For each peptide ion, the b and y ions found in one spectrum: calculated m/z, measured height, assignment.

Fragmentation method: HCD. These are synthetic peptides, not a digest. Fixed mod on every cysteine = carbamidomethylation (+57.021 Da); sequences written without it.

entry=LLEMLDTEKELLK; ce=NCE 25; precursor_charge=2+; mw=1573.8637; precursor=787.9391
(147.113 39) y(1)
(227.175 63) b(2)
(260.197 19) y(2)
(356.218 44) b(3)
(373.281 12) y(3)
(487.258 27) b(4)
(601.802 12) b(10)++
(610.334 24) y(10)++
(630.419 10) y(5)
(658.344 19) b(11)++
(674.855 100) y(11)++
(731.397 15) y(12)++
(759.461 9) y(6)
(860.509 23) y(7)
(975.536 47) y(8)
(1073.555 11) b(9)
(1088.620 32) y(9)
(1202.597 24) b(10)
(1219.660 28) y(10)
(1315.681 29) b(11)
(1348.703 29) y(11)
(1428.766 14) b(12)

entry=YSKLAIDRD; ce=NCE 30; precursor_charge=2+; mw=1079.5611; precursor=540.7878
(251.103 11) b(2)
(290.146 13) y(2)
(379.198 14) b(3)
(405.173 11) y(3)
(415.740 62) y(7)++
(459.256 40) y(8)++
(474.269 21) b(8)++
(492.282 27) b(4)
(518.257 30) y(4)
(563.319 8) b(5)
(589.294 100) y(5)
(676.403 2) b(6)
(702.378 98) y(6)
(791.430 2) b(7)
(830.473 21) y(7)
(917.505 11) y(8)

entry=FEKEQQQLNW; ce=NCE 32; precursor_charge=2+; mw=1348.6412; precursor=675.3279
(205.097 88) y(1)
(277.118 48) b(2)
(319.140 100) y(2)
(395.690 18) b(6)++
(459.719 11) b(7)++
(534.256 34) b(4)
(662.314 38) b(5)
(790.373 36) b(6)
(918.432 55) b(7)
(1031.516 33) b(8)
(1073.537 17) y(8)
(1145.559 21) b(9)

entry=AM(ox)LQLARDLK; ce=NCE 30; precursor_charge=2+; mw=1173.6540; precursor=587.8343
(147.113 34) y(1)
(219.080 53) b(2)
(260.197 100) y(2)
(332.164 14) b(3)
(478.798 20) y(8)++
(531.325 16) y(4)
(552.316 20) y(9)++
(602.362 31) y(5)
(715.446 49) y(6)
(843.505 39) y(7)
(915.472 68) b(8)
(956.589 76) y(8)
(1028.556 30) b(9)

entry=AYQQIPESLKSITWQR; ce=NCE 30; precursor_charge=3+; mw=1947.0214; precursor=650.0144
(175.119 4) y(1)
(235.108 14) b(2)
(245.132 12) y(3)++
(303.178 1) y(2)
(352.198 3) y(5)++
(363.166 7) b(3)
(459.761 2) y(7)++
(489.257 2) y(3)
(491.225 7) b(4)
(559.819 4) y(9)++
(590.305 8) y(4)
(604.309 2) b(5)
(623.327 15) b(11)++
(624.341 4) y(10)++
(672.867 100) y(11)++
(703.389 3) y(5)
(729.409 26) y(12)++
(790.421 17) y(6)
(793.438 20) y(13)++
(857.468 12) y(14)++
(918.516 7) y(7)
(1031.600 1) y(8)
(1118.632 3) y(9)
(1344.727 12) y(11)

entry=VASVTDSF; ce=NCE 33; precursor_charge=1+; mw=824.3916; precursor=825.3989
(166.086 10) y(1)
(171.113 50) b(2)
(253.118 61) y(2)
(258.145 100) b(3)
(357.213 10) b(4)
(458.261 15) b(5)
(469.193 16) y(4)
(660.320 11) b(7)

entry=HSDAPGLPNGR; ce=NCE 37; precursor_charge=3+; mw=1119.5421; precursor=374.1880
(175.119 19) y(1)
(222.122 15) y(4)++
(225.098 24) b(2)
(232.140 15) y(2)
(340.125 27) b(3)
(346.183 41) y(3)
(411.162 39) b(4)
(443.236 100) y(4)
(556.320 2) y(5)
(565.237 18) b(6)
(613.342 3) y(6)

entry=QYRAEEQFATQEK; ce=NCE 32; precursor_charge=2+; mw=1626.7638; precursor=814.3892
(147.113 76) y(1)
(276.155 79) y(2)
(292.129 7) b(2)
(404.214 31) y(3)
(448.230 21) b(3)
(453.209 52) b(7)++
(505.262 90) y(4)
(519.267 7) b(4)
(526.743 38) b(8)++
(562.262 31) b(9)++
(576.299 45) y(5)
(590.778 3) y(10)++
(612.786 21) b(10)++
(648.310 31) b(5)
(668.828 10) y(11)++
(676.815 3) b(11)++
(723.367 31) y(6)
(741.336 10) b(12)++
(750.360 7) y(12)++
(777.353 62) b(6)
(851.426 14) y(7)
(905.411 97) b(7)
(980.468 17) y(8)
(1052.480 69) b(8)
(1109.511 7) y(9)
(1123.517 100) b(9)
(1180.548 38) y(10)
(1224.564 69) b(10)
(1352.623 38) b(11)
(1481.666 31) b(12)
(1499.713 7) y(12)

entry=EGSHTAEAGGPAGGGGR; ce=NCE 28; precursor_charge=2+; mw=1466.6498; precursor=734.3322
(411.162 25) b(4)
(512.210 45) b(5)
(571.295 20) y(7)
(583.247 19) b(6)
(597.784 62) y(14)++
(628.316 14) y(8)
(669.811 25) y(16)++
(685.338 58) y(9)
(712.290 50) b(7)
(756.375 73) y(10)
(783.327 21) b(8)
(885.417 81) y(11)
(956.454 100) y(12)
(1057.502 86) y(13)

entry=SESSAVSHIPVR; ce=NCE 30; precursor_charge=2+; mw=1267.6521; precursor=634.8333
(175.119 16) y(1)
(217.082 44) b(2)
(274.187 2) y(2)
(304.114 14) b(3)
(354.711 5) y(6)++
(371.240 97) y(3)
(391.146 1) b(4)
(404.245 9) y(7)++
(439.764 11) y(8)++
(462.183 15) b(5)
(483.280 19) y(9)++
(484.324 27) y(4)
(526.796 55) y(10)++
(561.251 7) b(6)
(591.317 7) y(11)++
(621.383 32) y(5)
(648.284 1) b(7)
(708.415 100) y(6)
(785.342 17) b(8)
(807.484 60) y(7)
(878.521 28) y(8)
(898.427 29) b(9)
(965.553 25) y(9)
(1052.585 47) y(10)
(1094.548 2) b(11)